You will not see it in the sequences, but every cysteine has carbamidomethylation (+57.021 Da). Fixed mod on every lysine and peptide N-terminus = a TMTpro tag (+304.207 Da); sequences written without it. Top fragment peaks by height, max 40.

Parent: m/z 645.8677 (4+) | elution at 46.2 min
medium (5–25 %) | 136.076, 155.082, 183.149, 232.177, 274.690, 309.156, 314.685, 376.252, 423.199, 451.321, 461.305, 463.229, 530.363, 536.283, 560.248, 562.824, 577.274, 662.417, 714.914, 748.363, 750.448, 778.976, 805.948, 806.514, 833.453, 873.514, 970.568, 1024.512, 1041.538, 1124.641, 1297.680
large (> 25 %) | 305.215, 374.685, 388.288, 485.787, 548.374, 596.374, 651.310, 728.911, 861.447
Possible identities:
#1 ACDPIYKPGPPNNPK [confident, 99%]
Formula: C98[13C]21H189N23[15N]6O31S; Intensity explained: 81%; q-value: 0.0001; Precursor neutral mass: 2579.442 Da; Residues the ladder does not order: P8-G9, P11-N12
Ions assigned: y1 (451.321); y2 (548.374); y2²⁺ (274.690); y3 (662.417); y5 (873.514); y6 (970.568); y6²⁺ (485.787); y8 (1124.641); y8²⁺ (562.824); y9²⁺ (778.976); b1 (376.252); b2 (536.283); b3 (651.310); b4 (748.363); b5 (861.447); b6 (1024.512); b7²⁺ (728.911); b9²⁺ (805.948); y2-H2O (530.363); a5 (833.453); int PG (155.082); int PPN (309.156); int PPNN (423.199); int PGPPN (463.229); int PGPPNN (577.274); int YK (596.374); int YKPG (750.448); int PIYK (806.514); imm. Y (136.076); tag ion (305.215)

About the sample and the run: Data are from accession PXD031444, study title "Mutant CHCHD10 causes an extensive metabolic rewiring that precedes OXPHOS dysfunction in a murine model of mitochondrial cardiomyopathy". Sample organism: Mus musculus. The sample: material: heart. Proteolysis was carried out with trypsin. Precursors were fragmented using HCD; instrument: Orbitrap Fusion Lumos.